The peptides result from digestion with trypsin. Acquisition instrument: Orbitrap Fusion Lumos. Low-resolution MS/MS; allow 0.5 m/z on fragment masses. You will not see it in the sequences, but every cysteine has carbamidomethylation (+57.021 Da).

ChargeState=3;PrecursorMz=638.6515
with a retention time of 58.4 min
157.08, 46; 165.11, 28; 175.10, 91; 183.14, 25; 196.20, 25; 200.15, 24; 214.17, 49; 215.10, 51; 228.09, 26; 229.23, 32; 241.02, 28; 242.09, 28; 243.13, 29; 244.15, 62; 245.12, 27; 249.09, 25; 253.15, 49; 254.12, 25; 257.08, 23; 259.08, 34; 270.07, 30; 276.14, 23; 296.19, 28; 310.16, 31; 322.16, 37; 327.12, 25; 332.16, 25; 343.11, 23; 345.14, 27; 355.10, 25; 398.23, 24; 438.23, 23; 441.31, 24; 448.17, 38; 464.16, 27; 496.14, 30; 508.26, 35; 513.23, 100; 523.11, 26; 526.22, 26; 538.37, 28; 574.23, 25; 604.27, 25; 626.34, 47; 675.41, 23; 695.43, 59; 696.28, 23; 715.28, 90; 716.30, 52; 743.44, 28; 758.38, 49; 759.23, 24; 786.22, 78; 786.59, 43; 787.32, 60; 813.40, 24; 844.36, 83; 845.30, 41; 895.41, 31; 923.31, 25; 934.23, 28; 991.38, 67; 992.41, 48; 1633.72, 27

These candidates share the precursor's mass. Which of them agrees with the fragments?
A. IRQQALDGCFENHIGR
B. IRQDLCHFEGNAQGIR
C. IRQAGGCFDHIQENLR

Candidate B. Matched b and y ion counts: 8 for A, 15 for B and 8 for C.

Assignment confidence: 99%
Marked peaks:
ion	m/z
b4	513.23
y1	175.10
y7	715.28
y8	844.36
b6	786.22
y9	991.38
y7 M+1	716.30
b2-17	253.15
y9 M+1	992.41
b5	626.34
y1-18	157.08
y8 M+1	845.30
a7	895.41
y9^2	496.14
b2	270.07
y3	345.14
y5-18	526.22
b7	923.31
y3-18	327.12
b3	398.23
b4^2	257.08